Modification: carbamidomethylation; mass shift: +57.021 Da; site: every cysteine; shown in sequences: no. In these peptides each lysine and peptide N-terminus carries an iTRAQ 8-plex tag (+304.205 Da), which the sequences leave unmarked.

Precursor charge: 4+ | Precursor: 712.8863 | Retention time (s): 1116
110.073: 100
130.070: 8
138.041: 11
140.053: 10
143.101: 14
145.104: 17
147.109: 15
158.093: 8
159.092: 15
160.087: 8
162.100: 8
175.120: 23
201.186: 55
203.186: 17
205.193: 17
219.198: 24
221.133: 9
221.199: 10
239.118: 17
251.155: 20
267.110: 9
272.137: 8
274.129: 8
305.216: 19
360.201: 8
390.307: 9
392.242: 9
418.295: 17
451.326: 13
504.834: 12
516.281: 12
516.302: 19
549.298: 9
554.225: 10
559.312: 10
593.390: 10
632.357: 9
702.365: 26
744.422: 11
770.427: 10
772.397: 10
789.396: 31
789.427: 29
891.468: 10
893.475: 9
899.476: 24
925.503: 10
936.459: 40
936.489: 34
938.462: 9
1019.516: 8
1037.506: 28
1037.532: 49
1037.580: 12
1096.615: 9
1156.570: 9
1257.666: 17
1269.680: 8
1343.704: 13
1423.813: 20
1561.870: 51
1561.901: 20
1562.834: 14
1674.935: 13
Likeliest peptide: LTGKHETADIHTFSWGVANR [99%]
Monoisotopic mass: 2847.5241 Da
Precursor mass error: -2.8 ppm
Matched intensity: 37%
Bond coverage: 11 of 19
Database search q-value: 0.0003
Fragment annotation: immonium H at 110.073 | y1-NH3 at 158.093 | immonium W at 159.092 | y1 at 175.120 | y2-NH3 at 272.137 | y3 at 360.201 | a1 at 390.307 | b1 at 418.295 | b4^2+ at 504.834 | y5 at 516.281 | y6 at 702.365 | y7 at 789.396 | y8 at 936.459 | y9-H2O at 1019.516 | y9 at 1037.506 | y10-H2O at 1156.570 | b9 at 1561.870 | b10 at 1674.935

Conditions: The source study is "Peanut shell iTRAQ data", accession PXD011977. Sample from Arachis hypogaea. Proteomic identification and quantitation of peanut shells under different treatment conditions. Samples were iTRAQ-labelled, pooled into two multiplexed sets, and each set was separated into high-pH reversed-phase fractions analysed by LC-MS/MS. Sample conditions: run type: fraction series; material: shell; extract: high-pH reversed-phase peptide fraction; itraq channels: mixed treatment conditions. The protein sample was treated with trypsin for digestion. Tandem mass spectra were obtained on TripleTOF 5600.